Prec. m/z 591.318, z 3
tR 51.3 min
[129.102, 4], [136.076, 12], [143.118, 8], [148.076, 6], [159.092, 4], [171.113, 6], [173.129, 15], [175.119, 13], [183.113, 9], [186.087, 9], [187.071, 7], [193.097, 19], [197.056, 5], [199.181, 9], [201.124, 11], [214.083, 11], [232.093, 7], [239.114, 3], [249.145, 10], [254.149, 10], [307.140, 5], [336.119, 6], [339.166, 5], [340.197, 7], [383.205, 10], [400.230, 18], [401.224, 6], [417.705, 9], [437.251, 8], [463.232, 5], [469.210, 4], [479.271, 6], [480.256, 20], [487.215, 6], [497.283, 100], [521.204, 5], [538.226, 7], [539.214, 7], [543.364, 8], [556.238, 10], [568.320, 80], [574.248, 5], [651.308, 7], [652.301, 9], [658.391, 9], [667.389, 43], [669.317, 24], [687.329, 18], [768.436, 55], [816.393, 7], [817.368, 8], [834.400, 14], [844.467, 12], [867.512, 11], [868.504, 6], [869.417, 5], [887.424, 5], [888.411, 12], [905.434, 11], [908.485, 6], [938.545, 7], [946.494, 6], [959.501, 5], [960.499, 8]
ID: [+57.0215]-SSGPTSLFAVTVAPPGAR
Confidence: 50%
Alternatives: something else, 50%
Precursor neutral mass: 1770.932 Da
Ions assigned: 143.118 is int AV-28, 171.113 is int AV, 173.129 is int SL-28, 175.119 is y1, 183.113 is int SL-18, 201.124 is int SL, 214.083 is b2-18, 232.093 is b2, 249.145 is y5^2+, 383.205 is y4-17, 400.230 is y4, 480.256 is y5-17, 487.215 is b5, 497.283 is y5, 556.238 is b6-18, 568.320 is y6, 574.248 is b6, 667.389 is y7, 669.317 is b7-18, 687.329 is b7, 768.436 is y8, 816.393 is b8-18, 834.400 is b8, 867.512 is y9, 887.424 is b9-18, 905.434 is b9, 938.545 is y10

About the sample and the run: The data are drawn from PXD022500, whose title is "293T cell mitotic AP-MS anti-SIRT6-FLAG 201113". Sample: Homo sapiens. Proteins were digested with trypsin. Mass spectrometer Q Exactive HF, fragmentation HCD.